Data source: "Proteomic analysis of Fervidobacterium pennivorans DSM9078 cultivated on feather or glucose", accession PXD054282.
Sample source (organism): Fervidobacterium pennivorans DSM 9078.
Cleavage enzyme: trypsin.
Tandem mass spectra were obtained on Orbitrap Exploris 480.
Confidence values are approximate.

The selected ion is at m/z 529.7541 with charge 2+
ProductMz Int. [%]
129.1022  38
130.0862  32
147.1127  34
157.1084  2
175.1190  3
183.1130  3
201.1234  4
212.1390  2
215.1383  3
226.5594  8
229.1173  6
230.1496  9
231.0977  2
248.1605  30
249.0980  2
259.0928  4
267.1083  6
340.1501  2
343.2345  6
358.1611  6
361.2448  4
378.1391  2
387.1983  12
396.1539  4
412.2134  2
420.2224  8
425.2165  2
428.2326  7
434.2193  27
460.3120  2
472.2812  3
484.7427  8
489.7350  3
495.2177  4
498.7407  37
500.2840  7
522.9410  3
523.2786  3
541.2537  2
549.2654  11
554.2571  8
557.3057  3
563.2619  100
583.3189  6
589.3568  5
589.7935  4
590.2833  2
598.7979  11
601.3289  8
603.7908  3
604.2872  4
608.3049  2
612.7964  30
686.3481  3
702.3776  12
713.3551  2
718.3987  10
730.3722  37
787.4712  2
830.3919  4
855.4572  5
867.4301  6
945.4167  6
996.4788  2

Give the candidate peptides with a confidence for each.
LDENDEPVK (confidence 99%)

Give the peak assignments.
y1 147.1127
y3 343.2345
y4 472.2812
y7 830.3919
y8 945.4167
b2 229.1173
b3 358.1611
y1-H2O 129.1022
y1-NH3 130.0862
b3-H2O 340.1501
a2 201.1234
Looks chimeric with: RTEITEHEEVITK/3 at m/z 528.95, with y2 248.1605, y3 361.2448, b3 387.1983, y4 460.3120, b4 500.2840, y5 589.3568, b5 601.3289, y6 718.3987, b6 730.3722, y7 855.4572, b7 867.4301, b8 996.4788